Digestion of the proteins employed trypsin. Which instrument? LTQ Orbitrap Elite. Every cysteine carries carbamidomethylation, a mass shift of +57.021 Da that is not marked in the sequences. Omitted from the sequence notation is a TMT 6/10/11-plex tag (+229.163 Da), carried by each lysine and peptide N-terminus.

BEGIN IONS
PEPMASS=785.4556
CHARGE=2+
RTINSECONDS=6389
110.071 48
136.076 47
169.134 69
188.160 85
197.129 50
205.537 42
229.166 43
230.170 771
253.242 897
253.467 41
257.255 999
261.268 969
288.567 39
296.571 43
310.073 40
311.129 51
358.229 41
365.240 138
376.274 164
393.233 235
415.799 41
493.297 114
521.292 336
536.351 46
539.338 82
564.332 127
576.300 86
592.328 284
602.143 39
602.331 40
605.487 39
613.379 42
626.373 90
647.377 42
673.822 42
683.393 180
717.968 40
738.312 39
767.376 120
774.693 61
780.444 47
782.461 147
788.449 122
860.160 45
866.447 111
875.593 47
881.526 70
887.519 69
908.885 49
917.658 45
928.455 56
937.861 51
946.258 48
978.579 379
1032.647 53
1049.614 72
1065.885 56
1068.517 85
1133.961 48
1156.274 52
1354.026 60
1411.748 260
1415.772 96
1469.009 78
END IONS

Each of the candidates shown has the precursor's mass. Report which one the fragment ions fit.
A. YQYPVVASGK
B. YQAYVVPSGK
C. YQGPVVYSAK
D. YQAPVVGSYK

The answer is D.

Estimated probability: 0.99
Ions assigned: y1 = 376.274, y2 = 539.338, y3 = 626.373, y4 = 683.393, y5 = 782.461, y6 = 881.526, y7 = 978.579, y8 = 1049.614, b1 = 393.233, b2 = 521.292, b3 = 592.328, b5 = 788.449, b6 = 887.519, a1 = 365.240, a2 = 493.297, a3 = 564.332, imm. Y = 136.076, whole tag = 230.170